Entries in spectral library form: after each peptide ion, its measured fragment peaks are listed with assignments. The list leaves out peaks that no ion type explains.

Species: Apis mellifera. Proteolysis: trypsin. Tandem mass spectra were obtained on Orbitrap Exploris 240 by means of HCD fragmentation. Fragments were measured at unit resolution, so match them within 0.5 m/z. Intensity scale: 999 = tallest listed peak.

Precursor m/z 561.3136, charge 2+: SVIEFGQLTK
120.10[359] [immonium F]|129.19[286] [y(1)-H2O+]|147.24[246] [y(1)+]|159.16[999] [a(2)+]|169.21[122] [b(2)-H2O+]|187.20[799] [b(2)+]|248.21[142] [y(2)+]|300.24[104] [b(3)+]|361.27[178] [y(3)+]|546.39[182] [y(5)+]
693.47[415] [y(6)+]|694.42[91] [y(6)+ 13C]|822.49[241] [y(7)+]|823.54[83] [y(7)+ 13C]|935.64[152] [y(8)+]|936.61[100] [y(8)+ 13C]
P(correct): 99%

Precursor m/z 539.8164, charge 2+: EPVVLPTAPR
175.15[221] [y(1)+]|199.22[479] [a(2)+]|209.22[310] [b(2)-H2O+]|227.17[161] [b(2)+]|255.21[320] [y(2)-NH3+]|271.21[209] [y(5)++]|272.23[211] [y(2)+]|308.19[204] [b(3)-H2O+]|326.21[201] [b(3)+]|343.28[107] [y(3)+]
407.32[457] [b(4)-H2O+]|408.24[136] [b(4)-H2O+ 13C]|444.31[180] [y(4)+]|523.36[171] [y(5)-H2O+]|524.30[190] [y(5)-NH3+]|654.48[999] [y(6)+]|655.46[291] [y(6)+ 13C]|753.49[585] [y(7)+]|754.46[234] [y(7)+ 13C]|852.57[328] [y(8)+]
853.60[145] [y(8)+ 13C]
P(correct): 99%